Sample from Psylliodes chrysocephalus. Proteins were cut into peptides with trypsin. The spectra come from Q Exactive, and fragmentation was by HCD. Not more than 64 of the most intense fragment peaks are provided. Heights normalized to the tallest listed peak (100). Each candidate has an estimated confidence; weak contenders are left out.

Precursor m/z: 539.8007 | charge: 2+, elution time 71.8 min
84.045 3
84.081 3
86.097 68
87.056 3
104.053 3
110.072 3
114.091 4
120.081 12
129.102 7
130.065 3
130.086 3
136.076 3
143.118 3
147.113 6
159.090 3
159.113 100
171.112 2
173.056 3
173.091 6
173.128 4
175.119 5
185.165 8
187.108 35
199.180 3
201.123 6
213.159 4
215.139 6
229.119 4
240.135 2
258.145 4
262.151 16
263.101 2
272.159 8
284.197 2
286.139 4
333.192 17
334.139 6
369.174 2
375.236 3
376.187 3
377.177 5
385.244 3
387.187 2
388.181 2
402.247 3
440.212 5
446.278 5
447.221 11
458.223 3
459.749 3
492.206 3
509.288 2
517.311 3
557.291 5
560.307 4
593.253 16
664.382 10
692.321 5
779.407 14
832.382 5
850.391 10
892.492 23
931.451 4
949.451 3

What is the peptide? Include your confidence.
SVLDFALWK
Match probability: 0.99

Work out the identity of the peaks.
159.11 is a2, 86.10 is imm. L/I, 187.11 is b2, 892.49 is y7, 333.19 is y2, 779.41 is y6, 120.08 is imm. F, 447.22 is LDFA internal, 664.38 is y5, 185.17 is VL-CO internal, 129.10 is y1-H2O, 334.14 is DFA internal, 147.11 is y1, 201.12 is LD-CO internal, 446.28 is y3, 229.12 is LD internal, 213.16 is VL internal, 159.09 is imm. W, 84.08 is imm. K-NH3, 517.31 is y4, 130.09 is y1-NH3, 376.19 is LDF internal, 263.10 is DF internal
Likely co-fragmented peptide: DGLTAVIVGTVTDDSR (3+), giving 173.06 is b2, 175.12 is y1, 262.15 is y2, 286.14 is b3, 377.18 is y3, 387.19 is b4, 458.22 is b5, 492.21 is y4, 557.29 is b6, 593.25 is y5, 692.32 is y6, 850.39 is y8